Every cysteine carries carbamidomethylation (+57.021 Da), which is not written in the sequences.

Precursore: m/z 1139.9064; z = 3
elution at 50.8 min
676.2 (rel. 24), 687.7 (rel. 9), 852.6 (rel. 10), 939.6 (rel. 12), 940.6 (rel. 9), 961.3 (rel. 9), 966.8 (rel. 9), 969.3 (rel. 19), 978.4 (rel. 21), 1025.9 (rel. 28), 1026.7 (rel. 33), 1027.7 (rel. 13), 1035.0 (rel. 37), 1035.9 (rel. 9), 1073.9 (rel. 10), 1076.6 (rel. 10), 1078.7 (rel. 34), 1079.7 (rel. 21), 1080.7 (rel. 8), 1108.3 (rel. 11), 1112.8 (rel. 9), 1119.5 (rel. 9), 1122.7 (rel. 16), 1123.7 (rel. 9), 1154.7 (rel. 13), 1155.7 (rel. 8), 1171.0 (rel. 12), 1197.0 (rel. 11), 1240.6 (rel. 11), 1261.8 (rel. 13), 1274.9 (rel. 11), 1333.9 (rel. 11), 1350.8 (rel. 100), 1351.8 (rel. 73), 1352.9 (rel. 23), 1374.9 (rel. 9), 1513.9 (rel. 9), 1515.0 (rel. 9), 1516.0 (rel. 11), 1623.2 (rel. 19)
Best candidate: RQQELYFLPVVIEDSSYPVQSSTNTM(ox)TIR
Confidence: 90%
Precursor neutral mass: 3416.697 Da
Residues whose order the peaks leave open: R1-L8, P9-V10, E13-S16, P18-V19, T23-R29
Fragment annotation:
- 676.2: y_12²⁺
- 687.7: b_11²⁺
- 852.6: y_7
- 939.6: y_8
- 966.8: y_17²⁺
- 1025.9: b_17-H2O²⁺
- 1026.7: y_9
- 1027.7: y_9+i
- 1035.0: b_17²⁺
- 1078.7: b_8
- 1079.7: b_8+i
- 1154.7: y_10
- 1155.7: y_10+i
- 1171.0: y_21²⁺
- 1197.0: b_20²⁺
- 1240.6: b_21²⁺
- 1274.9: b_10
- 1350.8: y_12
- 1351.8: y_12+i
- 1513.9: y_13

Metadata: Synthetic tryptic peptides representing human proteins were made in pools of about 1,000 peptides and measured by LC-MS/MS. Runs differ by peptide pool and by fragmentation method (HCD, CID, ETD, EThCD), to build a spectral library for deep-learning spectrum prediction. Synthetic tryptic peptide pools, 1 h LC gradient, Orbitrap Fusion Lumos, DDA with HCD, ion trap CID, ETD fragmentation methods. The sample: run type: standard; material: synthetic tryptic peptide pool. Fragmentation mode: CID. The fragment scans are low resolution (about ±0.5 m/z). Source: synthetic peptides.